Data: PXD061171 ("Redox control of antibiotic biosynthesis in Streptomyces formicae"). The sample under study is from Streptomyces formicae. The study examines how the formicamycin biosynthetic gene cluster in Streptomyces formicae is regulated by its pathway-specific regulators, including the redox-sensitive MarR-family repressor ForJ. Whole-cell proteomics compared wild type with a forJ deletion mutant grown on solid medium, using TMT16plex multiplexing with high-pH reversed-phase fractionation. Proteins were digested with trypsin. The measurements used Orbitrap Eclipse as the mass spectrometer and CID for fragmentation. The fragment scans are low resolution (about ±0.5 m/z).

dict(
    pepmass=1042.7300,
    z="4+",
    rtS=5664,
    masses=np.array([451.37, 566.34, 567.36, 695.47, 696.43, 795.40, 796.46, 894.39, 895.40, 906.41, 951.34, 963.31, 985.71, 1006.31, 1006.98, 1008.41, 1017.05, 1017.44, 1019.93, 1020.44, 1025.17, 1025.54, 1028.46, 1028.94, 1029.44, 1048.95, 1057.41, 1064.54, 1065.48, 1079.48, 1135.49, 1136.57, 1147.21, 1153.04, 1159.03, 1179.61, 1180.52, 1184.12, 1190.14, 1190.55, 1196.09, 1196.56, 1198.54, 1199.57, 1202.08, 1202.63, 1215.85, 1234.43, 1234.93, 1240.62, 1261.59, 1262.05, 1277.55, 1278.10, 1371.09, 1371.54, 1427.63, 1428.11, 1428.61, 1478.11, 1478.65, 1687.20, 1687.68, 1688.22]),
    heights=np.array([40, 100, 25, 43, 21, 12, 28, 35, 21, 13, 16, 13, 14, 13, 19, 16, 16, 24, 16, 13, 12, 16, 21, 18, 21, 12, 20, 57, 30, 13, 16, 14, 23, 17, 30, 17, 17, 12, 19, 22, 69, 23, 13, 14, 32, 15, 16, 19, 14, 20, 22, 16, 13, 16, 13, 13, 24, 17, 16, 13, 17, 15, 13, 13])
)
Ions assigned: 451.37 (y1) | 566.34 (y2) | 695.47 (y3) | 796.46 (y4) | 1028.46 (y14²⁺) | 1179.61 (y18²⁺) | 795.40 (b7) | 894.39 (b8) | 951.34 (b9) | 1064.54 (b10) | 1135.49 (b11) | 906.41 (b18²⁺) | 1198.54 (b24²⁺) | 1277.55 (b26²⁺) | 1371.09 (b27²⁺) | 1427.63 (b28²⁺) | 1196.56 (y7-H2O) | 1687.20 (y29²⁺ or b32²⁺) | 567.36 (y2 isotope) | 696.43 (y3 isotope) | 895.40 (b8 isotope) | 1065.48 (b10 isotope) | 1136.57 (b11 isotope)
Candidates:
  DGHVAEWVGIAGTATNC(cam)AGGSTPWGTWLTC(cam)EETEDK(tmtpro), 99%
PTMs: carbamidomethylation on C17, carbamidomethylation on C30 and a TMTpro tag on K36
Chemical formula: C173[13C]7H268N46[15N]2O62S2
Share of listed intensity explained: 45%
Bonds covered: 15 of 35
Protein's organism: Streptomyces formicae
Neutral mass: 4166.891 Da